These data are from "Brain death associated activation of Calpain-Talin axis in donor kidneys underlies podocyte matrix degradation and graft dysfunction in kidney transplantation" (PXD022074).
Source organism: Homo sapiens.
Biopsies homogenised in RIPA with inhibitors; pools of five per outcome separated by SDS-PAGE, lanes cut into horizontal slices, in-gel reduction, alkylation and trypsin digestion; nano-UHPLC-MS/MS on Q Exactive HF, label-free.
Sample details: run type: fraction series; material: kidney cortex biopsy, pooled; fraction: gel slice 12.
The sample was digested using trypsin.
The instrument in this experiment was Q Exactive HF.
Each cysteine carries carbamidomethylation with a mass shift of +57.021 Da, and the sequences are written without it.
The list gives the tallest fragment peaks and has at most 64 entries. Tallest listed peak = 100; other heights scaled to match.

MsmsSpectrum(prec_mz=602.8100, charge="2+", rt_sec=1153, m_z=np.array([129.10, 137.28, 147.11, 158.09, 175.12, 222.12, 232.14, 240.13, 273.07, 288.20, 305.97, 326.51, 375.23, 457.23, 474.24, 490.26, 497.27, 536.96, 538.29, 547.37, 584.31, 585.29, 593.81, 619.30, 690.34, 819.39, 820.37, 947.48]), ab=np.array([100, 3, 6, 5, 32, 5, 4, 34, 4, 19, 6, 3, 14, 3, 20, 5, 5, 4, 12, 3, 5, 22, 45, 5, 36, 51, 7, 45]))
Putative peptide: EKKEAEDSLR (very strong, 99%)
Elemental formula: C49H85N15O20
Error: -3.4 ppm
Matched intensity: 65%
Bond coverage: 9 of 9
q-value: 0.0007
Measured neutral mass: 1203.605 Da
Marked peaks: 175.12 = y1 +R; 288.20 = y2 +L; 375.23 = y3 +S; 490.26 = y4 +D; 619.30 = y5 +E; 690.34 = y6 +A; 819.39 = y7 +E; 947.48 = y8 +K; 474.24 = y8^2+; 538.29 = y9^2+ +K; 158.09 = y1-NH3; 240.13 = b2-H2O; 497.27 = b4-H2O; 593.81 = parent-H2O^2+